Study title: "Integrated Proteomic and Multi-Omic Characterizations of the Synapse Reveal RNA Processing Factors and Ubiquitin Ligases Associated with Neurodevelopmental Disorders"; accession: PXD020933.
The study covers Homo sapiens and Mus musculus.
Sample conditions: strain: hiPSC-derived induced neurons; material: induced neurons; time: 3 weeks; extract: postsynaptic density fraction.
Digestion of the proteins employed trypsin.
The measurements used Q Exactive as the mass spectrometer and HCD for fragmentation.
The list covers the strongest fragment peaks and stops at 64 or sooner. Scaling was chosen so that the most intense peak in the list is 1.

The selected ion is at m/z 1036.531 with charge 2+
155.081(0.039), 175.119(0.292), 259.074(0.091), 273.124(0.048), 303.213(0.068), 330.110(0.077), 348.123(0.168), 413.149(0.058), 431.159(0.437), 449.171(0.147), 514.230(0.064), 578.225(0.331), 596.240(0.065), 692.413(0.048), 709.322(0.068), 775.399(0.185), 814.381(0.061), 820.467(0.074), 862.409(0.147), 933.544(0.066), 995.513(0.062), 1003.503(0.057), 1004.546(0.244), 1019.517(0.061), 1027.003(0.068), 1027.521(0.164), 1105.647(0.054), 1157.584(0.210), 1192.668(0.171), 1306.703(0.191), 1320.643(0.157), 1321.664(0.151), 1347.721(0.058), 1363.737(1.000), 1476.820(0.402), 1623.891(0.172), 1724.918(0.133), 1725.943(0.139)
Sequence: (+26)-M(ox)SSTFIGNSTAIQELFKR, strong, 90%
PTMs: an acetaldehyde adduct on the N-terminus and oxidation on M1
Bonds covered: 12 of 17
Neutral mass: 2071.047 Da
Order not fixed by the main ion series: M1-S3, T10-A11, E14-F16
Fragment matches: y1 175.119 | y2 303.213 | b3-H2O 330.110 | b3 348.123 | b4-H2O 431.159 | b4 449.171 | b5-H2O 578.225 | b5 596.240 | y5 692.413 | b6 709.322 | y6 820.467 | y7 933.544 | prec-H2O 2+ 1027.521 | y9 1105.647 | y10 1192.668 | y11 1306.703 | y12 1363.737 | y13 1476.820 | y14 1623.891 | y15 1724.918